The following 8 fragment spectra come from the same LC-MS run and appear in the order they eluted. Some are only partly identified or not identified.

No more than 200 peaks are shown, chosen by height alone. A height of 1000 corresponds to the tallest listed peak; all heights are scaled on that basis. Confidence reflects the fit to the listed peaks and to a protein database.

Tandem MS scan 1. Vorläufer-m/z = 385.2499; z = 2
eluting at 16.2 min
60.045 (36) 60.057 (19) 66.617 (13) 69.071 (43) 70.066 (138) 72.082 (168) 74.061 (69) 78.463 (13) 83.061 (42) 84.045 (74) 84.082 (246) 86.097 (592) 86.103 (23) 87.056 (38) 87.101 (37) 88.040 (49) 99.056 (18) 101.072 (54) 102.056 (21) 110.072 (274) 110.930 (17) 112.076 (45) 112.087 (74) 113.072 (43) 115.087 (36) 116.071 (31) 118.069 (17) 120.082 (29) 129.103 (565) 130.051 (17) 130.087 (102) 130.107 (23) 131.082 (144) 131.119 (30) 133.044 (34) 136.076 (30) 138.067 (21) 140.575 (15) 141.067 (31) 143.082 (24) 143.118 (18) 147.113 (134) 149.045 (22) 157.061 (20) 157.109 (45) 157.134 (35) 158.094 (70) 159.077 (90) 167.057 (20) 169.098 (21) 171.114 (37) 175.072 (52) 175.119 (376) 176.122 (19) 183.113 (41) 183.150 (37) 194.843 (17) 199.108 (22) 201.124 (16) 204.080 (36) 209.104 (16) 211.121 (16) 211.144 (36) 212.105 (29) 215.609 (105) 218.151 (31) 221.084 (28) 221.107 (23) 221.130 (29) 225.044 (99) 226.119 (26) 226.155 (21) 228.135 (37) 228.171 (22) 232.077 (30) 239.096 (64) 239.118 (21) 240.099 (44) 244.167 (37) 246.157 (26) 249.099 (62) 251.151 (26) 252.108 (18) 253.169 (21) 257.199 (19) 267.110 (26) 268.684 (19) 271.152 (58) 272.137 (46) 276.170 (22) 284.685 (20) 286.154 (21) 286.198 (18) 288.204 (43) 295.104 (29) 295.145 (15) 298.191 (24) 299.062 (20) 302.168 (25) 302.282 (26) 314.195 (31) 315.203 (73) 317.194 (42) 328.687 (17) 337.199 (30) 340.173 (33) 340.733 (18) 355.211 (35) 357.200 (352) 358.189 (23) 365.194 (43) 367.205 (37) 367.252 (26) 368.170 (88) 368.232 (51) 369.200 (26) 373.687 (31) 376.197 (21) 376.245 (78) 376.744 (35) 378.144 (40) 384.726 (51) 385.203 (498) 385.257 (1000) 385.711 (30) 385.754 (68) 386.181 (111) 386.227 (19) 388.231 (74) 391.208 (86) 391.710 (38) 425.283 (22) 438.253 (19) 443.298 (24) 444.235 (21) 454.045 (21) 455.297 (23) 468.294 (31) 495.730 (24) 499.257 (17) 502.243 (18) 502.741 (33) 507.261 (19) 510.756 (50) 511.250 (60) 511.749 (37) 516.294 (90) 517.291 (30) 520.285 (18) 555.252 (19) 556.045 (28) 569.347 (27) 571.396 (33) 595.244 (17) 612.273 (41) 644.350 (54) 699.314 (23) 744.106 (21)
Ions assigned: no ion series assigned
Top hit: unassigned

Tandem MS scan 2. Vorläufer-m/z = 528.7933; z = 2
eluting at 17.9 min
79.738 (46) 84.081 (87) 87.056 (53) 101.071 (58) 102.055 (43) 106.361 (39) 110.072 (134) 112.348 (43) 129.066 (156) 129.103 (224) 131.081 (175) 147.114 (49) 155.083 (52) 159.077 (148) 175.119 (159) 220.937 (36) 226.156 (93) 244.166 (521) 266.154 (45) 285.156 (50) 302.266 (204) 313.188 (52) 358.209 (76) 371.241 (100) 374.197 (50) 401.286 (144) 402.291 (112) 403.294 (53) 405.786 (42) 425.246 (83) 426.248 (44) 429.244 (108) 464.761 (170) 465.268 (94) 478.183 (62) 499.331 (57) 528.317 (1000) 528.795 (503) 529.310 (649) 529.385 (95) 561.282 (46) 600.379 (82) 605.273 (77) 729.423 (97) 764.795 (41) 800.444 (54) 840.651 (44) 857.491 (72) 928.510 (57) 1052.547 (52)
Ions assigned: 175.119 y1+; 371.241 y3+; 499.331 y4+; 600.379 y5+; 729.423 y6+; 857.491 y8+; 429.244 y8++; 928.510 y9+; 464.761 y9++; 129.066 b2+; 101.071 a2+; 528.795 precursor++; 84.081 imm. K-NH3; 102.055 imm. E
Top hit: GAAGAETKPVR 0.98
Elemental formula: C44H77N15O15
Protein's organism: Ectocarpus siliculosus

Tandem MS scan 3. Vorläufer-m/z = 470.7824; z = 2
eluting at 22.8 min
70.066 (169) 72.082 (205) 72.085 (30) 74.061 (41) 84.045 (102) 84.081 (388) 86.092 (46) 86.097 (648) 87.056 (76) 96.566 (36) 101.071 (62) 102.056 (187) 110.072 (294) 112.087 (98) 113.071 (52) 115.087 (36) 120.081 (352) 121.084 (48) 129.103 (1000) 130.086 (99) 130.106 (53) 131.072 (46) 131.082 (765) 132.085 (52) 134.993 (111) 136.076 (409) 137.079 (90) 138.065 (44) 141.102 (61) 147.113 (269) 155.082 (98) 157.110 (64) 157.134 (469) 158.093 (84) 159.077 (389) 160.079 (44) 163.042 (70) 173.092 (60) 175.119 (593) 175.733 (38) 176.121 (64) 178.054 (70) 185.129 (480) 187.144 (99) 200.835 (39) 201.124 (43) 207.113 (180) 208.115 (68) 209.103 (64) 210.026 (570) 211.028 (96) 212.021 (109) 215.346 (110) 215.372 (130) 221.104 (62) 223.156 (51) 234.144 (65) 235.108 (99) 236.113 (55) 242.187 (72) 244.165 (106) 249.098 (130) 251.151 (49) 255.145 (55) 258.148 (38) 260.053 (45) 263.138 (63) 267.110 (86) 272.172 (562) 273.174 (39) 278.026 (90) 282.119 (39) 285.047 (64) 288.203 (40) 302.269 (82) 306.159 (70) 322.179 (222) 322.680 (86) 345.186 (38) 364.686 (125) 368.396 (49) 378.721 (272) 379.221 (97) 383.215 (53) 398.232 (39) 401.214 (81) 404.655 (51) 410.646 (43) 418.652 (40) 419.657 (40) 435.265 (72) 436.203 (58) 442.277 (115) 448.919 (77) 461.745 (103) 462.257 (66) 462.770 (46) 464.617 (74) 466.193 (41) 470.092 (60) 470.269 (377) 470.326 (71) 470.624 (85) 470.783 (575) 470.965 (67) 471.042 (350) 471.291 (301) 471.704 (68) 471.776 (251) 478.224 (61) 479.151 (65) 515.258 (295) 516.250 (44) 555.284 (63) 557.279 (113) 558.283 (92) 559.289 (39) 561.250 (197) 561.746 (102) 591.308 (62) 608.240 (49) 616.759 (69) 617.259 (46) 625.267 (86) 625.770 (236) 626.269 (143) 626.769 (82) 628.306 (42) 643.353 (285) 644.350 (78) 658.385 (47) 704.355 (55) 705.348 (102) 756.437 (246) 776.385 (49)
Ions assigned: 175.119 y1+; 272.172 y2+; 401.214 y3+; 515.258 y4+; 643.353 y5+; 322.179 y5++; 756.437 y6+; 378.721 y6++; 435.265 y7++; 185.129 b2+; 157.110 y1-H2O+; 158.093 y1-NH3+; 255.145 y2-NH3+; 157.134 a2+; 470.783 precursor++; 70.066 imm. P; 84.045 imm. E-H2O; 84.081 imm. K-NH3; 86.097 imm. L/I; 87.056 imm. N; 102.056 imm. E; 112.087 imm. R-NH3; 176.121 y1+ isotope; 273.174 y2+ isotope; 322.680 y5++ isotope; 379.221 y6++ isotope
Top hit: ALLKNEPR 0.98
Elemental formula: C41H73N13O12
Protein's organism: Ectocarpus siliculosus

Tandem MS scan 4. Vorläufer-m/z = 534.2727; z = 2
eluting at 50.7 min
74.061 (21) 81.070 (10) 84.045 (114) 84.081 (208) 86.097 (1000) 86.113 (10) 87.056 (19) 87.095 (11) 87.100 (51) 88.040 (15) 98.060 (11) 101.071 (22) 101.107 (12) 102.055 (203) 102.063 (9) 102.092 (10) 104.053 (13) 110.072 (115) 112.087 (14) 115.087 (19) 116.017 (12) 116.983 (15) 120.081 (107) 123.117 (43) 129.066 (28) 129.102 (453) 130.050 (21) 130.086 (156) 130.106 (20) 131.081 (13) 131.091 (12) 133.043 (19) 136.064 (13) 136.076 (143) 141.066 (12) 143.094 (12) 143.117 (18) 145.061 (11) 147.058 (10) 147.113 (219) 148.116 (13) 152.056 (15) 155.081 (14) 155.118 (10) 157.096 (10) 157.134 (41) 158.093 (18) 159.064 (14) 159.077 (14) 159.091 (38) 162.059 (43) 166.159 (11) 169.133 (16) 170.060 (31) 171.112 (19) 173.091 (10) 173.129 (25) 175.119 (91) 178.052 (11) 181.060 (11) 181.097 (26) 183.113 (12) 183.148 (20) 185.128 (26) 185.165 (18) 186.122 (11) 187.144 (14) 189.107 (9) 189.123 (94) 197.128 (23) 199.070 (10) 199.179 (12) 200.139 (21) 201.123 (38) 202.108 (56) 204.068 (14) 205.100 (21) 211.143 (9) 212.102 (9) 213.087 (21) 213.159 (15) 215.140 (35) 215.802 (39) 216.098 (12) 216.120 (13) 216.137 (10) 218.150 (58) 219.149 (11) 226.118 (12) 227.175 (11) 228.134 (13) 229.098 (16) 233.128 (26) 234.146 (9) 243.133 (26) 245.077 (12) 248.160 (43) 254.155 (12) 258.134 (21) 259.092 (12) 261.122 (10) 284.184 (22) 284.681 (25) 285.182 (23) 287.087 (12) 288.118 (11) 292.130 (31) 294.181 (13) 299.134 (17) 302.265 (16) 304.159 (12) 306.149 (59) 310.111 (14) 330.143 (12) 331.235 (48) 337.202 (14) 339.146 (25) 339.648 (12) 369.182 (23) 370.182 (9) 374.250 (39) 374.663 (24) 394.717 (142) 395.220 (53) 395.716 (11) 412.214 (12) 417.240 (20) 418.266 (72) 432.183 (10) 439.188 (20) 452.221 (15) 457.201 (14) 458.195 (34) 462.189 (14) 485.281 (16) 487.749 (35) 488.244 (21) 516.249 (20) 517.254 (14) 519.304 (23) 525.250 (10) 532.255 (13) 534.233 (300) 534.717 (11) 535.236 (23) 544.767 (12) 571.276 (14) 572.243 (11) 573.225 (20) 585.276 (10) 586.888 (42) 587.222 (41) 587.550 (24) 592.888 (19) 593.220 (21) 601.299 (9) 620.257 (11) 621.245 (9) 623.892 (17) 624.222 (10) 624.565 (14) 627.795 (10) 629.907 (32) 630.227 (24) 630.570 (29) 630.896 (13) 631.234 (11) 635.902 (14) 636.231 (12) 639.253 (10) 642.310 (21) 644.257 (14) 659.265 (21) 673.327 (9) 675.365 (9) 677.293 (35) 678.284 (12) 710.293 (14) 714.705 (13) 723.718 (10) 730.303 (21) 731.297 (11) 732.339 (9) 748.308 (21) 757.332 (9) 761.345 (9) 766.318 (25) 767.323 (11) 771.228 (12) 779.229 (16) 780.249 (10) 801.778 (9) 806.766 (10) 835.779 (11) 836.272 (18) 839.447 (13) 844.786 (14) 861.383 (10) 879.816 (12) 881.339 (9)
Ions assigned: no ion series assigned
Top hit: not identified

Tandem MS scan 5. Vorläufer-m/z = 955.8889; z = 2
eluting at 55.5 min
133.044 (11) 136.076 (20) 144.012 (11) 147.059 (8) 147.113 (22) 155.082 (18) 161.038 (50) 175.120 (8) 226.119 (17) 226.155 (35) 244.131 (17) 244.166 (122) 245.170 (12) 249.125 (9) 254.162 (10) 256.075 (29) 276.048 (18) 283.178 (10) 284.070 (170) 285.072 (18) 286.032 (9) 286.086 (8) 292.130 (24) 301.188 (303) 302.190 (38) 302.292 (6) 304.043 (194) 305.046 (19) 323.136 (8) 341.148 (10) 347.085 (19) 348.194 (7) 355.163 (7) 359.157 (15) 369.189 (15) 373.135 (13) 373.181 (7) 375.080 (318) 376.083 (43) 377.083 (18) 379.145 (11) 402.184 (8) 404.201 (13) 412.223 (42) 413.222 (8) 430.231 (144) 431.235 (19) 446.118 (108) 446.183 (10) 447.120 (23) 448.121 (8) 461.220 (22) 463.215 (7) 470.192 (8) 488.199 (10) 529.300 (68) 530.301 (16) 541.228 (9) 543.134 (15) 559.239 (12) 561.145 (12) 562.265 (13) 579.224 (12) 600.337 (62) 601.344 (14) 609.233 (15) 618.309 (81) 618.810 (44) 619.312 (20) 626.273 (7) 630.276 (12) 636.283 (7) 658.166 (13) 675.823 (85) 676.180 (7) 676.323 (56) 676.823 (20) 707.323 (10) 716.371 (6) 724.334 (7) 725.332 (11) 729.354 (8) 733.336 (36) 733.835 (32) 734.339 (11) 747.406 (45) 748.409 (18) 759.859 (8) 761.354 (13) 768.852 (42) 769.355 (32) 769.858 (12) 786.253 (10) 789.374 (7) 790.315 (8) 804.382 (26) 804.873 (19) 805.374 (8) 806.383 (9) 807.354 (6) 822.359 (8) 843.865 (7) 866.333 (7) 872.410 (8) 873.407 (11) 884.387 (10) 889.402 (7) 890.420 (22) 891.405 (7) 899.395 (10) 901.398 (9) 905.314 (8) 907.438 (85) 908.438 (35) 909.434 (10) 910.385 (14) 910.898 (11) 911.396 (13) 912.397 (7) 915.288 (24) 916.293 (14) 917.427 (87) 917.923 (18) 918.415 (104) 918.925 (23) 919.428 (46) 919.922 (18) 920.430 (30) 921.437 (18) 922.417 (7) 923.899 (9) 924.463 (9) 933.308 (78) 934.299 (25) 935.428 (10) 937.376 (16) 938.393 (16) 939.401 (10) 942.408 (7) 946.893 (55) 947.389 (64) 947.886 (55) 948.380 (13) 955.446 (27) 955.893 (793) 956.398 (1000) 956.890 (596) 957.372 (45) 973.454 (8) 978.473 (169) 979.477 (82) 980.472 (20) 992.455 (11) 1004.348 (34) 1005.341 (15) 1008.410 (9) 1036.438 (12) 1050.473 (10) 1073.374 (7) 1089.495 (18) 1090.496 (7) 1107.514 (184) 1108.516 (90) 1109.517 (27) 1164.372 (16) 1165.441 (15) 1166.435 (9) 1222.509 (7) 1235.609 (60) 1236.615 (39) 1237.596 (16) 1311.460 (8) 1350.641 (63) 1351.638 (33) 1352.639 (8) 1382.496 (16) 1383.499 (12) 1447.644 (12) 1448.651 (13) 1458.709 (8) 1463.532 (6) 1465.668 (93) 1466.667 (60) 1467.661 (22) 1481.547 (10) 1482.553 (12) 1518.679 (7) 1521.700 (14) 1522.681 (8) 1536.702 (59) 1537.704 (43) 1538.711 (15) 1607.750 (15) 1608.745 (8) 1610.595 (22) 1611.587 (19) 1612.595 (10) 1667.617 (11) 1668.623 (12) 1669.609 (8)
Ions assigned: no ion series assigned
Top hit: unassigned

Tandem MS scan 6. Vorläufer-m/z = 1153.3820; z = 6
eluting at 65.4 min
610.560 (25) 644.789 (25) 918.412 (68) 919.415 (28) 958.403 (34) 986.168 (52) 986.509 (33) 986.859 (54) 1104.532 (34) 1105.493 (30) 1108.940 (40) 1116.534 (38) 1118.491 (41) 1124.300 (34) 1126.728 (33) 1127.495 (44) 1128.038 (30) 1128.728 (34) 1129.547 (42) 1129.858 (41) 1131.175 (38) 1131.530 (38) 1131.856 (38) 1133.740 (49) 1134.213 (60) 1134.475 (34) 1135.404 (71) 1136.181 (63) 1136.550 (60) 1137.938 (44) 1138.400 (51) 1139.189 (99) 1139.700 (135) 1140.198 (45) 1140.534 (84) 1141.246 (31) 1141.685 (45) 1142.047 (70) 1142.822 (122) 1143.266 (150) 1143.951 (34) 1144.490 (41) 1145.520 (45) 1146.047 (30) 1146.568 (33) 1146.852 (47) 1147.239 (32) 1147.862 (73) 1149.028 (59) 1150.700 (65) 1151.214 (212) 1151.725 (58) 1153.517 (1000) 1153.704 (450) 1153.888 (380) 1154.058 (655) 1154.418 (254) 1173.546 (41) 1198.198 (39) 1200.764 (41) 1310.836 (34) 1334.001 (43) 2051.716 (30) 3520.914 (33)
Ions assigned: no ion series assigned
Top hit: unknown

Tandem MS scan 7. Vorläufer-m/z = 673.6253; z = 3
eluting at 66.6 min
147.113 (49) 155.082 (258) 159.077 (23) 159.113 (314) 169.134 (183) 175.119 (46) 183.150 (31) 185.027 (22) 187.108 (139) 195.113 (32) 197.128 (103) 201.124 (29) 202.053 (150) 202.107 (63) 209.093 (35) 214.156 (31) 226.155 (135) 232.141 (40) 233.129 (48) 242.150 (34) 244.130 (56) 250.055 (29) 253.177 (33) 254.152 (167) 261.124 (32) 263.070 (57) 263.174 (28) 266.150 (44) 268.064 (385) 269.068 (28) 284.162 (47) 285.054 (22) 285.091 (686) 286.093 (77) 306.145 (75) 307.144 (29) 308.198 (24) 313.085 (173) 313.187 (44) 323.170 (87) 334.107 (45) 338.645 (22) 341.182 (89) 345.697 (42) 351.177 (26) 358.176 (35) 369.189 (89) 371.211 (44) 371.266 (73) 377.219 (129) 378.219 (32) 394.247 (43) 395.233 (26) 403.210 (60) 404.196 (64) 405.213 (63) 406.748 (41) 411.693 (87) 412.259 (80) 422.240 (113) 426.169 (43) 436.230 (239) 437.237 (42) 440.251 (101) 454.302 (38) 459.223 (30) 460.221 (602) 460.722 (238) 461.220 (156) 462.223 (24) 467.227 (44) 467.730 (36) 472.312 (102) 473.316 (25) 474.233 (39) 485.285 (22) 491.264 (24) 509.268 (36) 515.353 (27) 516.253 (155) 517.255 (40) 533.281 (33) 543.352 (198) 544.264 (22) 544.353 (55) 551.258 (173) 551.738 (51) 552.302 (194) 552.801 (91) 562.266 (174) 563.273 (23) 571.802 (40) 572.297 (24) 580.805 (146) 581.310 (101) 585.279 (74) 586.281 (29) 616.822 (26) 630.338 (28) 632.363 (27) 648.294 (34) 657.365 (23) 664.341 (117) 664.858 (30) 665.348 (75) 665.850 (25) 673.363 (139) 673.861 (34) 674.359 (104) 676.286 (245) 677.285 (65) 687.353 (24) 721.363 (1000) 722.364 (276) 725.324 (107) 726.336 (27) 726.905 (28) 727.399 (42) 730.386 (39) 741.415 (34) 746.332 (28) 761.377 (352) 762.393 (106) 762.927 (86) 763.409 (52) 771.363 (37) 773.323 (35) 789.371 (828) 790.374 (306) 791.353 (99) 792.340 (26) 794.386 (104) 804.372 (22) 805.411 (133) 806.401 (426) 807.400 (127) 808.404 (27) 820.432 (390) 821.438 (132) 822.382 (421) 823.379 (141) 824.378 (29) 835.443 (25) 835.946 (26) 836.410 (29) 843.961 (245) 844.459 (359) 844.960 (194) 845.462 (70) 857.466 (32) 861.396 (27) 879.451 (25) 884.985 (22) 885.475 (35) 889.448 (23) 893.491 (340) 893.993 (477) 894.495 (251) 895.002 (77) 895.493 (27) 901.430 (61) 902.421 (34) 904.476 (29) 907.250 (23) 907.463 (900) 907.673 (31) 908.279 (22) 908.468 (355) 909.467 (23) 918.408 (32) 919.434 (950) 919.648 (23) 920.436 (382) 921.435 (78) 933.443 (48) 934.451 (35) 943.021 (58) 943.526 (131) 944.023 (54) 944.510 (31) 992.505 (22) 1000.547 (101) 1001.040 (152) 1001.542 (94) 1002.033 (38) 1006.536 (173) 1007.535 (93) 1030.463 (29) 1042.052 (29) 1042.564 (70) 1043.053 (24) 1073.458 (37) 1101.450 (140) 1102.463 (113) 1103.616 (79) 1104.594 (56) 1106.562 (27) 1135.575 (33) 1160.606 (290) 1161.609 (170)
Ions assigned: no ion series assigned
Top hit: none found

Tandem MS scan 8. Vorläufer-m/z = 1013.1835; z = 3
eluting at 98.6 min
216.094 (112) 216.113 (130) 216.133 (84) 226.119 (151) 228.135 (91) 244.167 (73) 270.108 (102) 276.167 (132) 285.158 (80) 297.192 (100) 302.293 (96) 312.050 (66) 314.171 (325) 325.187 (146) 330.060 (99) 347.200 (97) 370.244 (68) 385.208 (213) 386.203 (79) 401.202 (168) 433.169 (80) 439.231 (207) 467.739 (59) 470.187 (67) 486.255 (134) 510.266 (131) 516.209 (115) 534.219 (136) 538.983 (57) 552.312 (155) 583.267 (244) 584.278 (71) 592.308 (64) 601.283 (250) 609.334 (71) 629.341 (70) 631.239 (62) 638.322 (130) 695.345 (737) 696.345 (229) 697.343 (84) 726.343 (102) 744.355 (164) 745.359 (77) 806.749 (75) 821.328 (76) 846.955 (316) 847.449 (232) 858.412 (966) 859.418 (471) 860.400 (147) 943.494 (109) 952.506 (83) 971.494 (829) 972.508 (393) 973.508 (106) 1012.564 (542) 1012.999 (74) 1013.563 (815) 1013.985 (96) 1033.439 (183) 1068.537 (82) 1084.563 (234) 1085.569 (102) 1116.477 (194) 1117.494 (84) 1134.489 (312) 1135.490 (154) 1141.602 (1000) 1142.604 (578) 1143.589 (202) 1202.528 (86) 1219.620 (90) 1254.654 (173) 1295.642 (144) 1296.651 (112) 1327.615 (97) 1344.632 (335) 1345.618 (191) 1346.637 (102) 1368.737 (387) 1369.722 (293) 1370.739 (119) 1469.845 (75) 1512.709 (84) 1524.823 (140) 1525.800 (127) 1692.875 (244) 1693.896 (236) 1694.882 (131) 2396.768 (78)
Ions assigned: no ion series assigned
Top hit: unassigned

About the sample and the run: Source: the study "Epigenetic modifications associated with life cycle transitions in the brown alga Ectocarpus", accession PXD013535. The biological source of the sample is Ectocarpus siliculosus. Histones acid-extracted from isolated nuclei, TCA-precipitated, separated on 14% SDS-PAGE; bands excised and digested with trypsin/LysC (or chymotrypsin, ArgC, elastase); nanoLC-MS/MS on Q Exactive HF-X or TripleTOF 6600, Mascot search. Conditions of this sample: strain: Ec32; material: histones from isolated nuclei; extract: acid-extracted histones, SDS-PAGE gel band, protease digest. The protease used was trypsin. The instrument was Q Exactive HF-X, and the fragmentation method was HCD.